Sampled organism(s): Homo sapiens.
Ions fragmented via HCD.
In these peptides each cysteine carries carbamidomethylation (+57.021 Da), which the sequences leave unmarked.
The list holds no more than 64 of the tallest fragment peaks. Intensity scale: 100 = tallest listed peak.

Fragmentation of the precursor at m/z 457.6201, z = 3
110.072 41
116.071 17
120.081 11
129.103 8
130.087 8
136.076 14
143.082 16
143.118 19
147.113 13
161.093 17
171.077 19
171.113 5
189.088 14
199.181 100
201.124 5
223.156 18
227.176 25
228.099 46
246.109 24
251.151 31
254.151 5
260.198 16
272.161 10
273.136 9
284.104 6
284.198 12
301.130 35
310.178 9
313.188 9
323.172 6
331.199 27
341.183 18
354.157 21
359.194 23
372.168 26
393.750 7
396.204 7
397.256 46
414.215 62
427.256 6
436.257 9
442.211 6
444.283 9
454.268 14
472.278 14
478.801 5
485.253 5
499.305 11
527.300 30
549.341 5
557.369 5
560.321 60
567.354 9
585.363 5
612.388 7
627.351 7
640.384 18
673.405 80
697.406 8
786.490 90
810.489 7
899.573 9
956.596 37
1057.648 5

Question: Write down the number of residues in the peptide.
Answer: Residue count: 12.

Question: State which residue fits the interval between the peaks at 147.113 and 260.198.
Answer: Between the peaks lies a gap of 113.085, matching leucine or isoleucine (L/I), for which the residue mass is 113.084.

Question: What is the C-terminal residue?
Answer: The residue is lysine (K).

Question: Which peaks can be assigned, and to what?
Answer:
  147.113 y1 +K
  260.198 y2 +L
  397.256 y3 +H
  560.321 y4 +Y
  673.405 y5 +L
  786.490 y6 +I
  393.750 y6++
  899.573 y7 +I
  956.596 y8 +G
  478.801 y8++
  1057.648 y9 +T
  227.176 b2 +LL
  472.278 b5 +STG
  585.363 b6 +I
  129.103 y1-H2O
  130.087 y1-NH3
  454.268 b5-H2O
  567.354 b6-H2O
  199.181 a2
  444.283 a5
  557.369 a6
  143.118 int GI-CO
  161.093 int ST-CO
  171.077 int ST-H2O
  171.113 int GI
  189.088 int ST
  201.124 int LS
  223.156 int HL-CO
  228.099 int STG-H2O
  246.109 int STG
  251.151 int HL
  254.151 int TGI-H2O
  272.161 int TGI
  273.136 int YH-CO
  284.198 int GII
  301.130 int YH
  359.194 int LSTG
  414.215 int LYH
  527.300 int ILYH
  110.072 imm H
  136.076 imm Y

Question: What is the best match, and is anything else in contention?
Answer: LLSTGIILYHLK
Estimated probability: 0.99